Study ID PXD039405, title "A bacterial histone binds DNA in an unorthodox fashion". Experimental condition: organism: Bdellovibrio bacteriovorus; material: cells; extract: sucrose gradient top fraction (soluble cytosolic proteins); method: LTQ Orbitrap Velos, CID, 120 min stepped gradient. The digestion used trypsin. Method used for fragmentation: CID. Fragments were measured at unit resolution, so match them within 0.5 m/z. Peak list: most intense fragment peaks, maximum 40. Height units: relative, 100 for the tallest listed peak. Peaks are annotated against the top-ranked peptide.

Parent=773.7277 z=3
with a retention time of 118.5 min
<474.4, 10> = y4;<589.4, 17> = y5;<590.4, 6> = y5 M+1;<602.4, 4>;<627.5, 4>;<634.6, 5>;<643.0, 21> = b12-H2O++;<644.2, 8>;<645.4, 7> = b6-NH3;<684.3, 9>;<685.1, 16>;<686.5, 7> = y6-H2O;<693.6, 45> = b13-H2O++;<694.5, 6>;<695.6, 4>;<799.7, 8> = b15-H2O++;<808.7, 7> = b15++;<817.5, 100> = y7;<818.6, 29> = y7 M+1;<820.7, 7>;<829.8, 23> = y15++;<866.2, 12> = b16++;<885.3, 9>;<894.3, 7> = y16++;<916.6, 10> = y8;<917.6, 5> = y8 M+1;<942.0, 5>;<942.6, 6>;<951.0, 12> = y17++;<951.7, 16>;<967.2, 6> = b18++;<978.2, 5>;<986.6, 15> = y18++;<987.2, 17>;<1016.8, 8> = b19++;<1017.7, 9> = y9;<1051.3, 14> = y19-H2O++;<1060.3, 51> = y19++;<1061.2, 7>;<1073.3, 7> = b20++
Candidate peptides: {"SLFANEPYHATATVIDDSVLR": "99%"}
Mods: none
Mass error: +3.0 ppm
Bonds covered: 14 of 20
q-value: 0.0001
Species: Bdellovibrio bacteriovorus
Measured neutral mass: 2318.161 Da